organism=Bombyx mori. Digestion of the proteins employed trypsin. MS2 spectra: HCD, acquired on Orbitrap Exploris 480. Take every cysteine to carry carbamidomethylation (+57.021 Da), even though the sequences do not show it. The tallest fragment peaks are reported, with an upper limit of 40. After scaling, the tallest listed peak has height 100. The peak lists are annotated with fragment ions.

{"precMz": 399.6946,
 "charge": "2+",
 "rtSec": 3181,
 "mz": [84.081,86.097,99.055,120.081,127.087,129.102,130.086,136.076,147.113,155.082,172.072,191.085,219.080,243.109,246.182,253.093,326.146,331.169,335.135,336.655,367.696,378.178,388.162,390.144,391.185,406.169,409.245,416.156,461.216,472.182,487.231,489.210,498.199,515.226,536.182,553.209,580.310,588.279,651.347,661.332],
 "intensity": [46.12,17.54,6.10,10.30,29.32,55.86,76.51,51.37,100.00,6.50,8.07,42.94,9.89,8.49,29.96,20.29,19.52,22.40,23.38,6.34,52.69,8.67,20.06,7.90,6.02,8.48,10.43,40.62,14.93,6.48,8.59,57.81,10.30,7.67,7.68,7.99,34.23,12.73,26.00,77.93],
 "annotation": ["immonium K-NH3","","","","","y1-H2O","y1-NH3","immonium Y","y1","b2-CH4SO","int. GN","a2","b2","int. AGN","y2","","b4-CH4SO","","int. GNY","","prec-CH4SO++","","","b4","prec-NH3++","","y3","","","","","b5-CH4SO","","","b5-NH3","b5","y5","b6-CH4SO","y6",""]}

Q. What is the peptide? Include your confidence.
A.
- M(+15.99)AGNYVK (secure)

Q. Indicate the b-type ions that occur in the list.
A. b2, b4 and b5.

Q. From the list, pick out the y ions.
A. y1, y2, y3, y5 and y6.

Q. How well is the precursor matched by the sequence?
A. The expected m/z is 399.6944, making the error +0.6 ppm.